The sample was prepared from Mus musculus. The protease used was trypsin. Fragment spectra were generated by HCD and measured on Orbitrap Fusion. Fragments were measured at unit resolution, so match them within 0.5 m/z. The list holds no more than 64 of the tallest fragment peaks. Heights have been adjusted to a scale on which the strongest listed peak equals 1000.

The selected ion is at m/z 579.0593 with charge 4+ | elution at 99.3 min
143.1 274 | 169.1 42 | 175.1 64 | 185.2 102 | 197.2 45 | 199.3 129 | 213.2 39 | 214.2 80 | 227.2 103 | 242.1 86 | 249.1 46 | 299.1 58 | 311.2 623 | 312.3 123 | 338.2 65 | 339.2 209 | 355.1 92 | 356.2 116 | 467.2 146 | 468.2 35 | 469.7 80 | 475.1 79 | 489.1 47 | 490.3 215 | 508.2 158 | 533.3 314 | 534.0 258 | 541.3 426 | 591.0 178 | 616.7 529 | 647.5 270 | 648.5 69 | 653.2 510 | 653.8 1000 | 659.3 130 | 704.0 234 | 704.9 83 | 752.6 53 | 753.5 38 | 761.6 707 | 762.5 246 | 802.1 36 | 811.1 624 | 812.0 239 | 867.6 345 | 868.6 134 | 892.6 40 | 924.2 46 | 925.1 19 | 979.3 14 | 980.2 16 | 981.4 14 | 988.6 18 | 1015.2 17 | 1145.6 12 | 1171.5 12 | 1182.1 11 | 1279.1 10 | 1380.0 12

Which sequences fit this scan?
(pyro)-QGGIQLLVDLLDHRMTEVHR (0.99)

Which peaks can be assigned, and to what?
169.1 = b2, 175.1 = y1, 311.2 = a4, 339.2 = b4, 467.2 = b5, 468.2 = b5 iso1, 469.7 = y11+++, 508.2 = y12+++, 533.3 = y8++, 541.3 = y13+++, 591.0 = y9++, 616.7 = y15+++, 647.5 = y10++, 653.2 = y16-H2O+++, 659.3 = y16+++, 704.0 = y11++, 752.6 = y12-H2O++, 761.6 = y12++, 802.1 = y13-H2O++, 811.1 = y13++, 867.6 = y14++, 924.2 = y15++

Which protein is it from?
Catenin delta-2 (Ctnnd2, O35927), residues 588 to 607.

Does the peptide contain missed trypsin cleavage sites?
Number missed: 1, directly after R14.

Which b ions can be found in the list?
b2, b4 and b5.

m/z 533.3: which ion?
The peak at m/z 533.3 is assigned to y8++, which represents the last 8 residues (HRMTEVHR), charge 2+.